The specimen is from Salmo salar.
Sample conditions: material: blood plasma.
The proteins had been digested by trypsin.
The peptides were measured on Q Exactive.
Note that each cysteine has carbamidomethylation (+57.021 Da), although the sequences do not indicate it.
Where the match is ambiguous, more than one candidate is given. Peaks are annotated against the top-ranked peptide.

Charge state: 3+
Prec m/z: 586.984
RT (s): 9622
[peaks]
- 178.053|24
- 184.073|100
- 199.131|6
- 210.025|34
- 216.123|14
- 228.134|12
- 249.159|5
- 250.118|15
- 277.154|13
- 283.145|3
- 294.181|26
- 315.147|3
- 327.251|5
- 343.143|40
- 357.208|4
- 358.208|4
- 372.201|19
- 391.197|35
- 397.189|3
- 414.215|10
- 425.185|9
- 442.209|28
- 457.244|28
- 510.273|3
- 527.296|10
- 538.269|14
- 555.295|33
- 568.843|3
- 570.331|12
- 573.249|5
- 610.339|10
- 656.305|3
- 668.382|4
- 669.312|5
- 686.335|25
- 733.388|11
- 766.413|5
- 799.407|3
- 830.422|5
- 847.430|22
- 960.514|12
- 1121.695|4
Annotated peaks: 228.134: internal LN, 277.154: y2-17, 294.181: y2, 315.147: a3, 343.143: b3, 391.197: internal LNY, 414.215: a4, 425.185: b4-17, 442.209: b4, 457.244: y3, 527.296: a5, 538.269: b5-17, 555.295: b5, 570.331: y4, 669.312: b6-17, 686.335: b6, 733.388: y5, 799.407: b7, 830.422: y6-17, 847.430: y6, 960.514: y7
Likeliest peptide: PNMVLMLLNYLYFK
Match probability: 0.99
Other possibilities: none close
Formula: C85H131N17O19S2 | Share of listed intensity explained: 57% | Species: Salmo salar | Order not shown by the fragments: P1-M3, F13-K14